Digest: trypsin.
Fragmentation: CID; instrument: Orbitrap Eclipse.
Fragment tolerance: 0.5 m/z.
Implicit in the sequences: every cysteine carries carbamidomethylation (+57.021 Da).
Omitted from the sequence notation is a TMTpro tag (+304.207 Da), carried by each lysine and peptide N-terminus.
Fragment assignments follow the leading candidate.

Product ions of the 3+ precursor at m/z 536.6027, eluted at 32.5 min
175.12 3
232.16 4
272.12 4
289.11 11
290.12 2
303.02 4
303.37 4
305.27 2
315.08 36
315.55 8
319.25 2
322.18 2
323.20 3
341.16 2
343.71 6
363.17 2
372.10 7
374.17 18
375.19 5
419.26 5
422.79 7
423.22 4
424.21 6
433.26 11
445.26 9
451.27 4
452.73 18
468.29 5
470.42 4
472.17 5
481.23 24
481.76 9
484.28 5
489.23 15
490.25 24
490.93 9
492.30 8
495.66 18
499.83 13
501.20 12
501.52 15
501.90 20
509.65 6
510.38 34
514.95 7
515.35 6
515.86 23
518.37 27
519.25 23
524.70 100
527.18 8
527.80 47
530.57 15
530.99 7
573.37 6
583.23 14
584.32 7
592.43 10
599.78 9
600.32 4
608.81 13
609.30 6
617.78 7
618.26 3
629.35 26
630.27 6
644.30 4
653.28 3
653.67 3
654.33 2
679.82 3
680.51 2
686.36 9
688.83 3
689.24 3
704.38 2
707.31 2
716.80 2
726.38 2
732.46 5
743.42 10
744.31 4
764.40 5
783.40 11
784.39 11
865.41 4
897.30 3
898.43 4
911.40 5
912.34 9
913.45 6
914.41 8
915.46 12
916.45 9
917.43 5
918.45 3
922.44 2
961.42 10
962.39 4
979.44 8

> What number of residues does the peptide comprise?
A total of 15 residues.

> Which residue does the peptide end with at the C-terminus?
Arginine, written R.

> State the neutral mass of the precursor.
Multiplying (m/z − 1.00728) by 3 gives a neutral mass of 1606.786 Da.

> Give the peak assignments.
ion	m/z
y1	175.12
y2	232.16
y4	374.17
y5	445.26
y7	629.35
y7++	315.08
y8	686.36
y8++	343.71
y9	743.42
y10++	422.79
y11++	451.27
b3	592.43
b4	707.31
b5	764.40
b6	865.41
b7	922.44
b8	979.44
b8++	490.25
b7-H2O++	452.73
b8-H2O	961.42
b8-H2O++	481.23
y4 iso1	375.19
y7 iso1	630.27
y9 iso1	744.31
b8-H2O iso1	962.39

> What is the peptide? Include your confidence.
#1 ATDDGTGGPSAAAGR, 99%

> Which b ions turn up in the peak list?
b3, b4, b5, b6, b7 and b8.

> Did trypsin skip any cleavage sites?
The peptide contains none.

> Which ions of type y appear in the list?
y1, y2, y4, y5, y7, y8, y9, y10 and y11.

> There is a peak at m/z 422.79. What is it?
The signal at m/z 422.79 is annotated y10++: the last 10 residues (TGGPSAAAGR), charge 2+.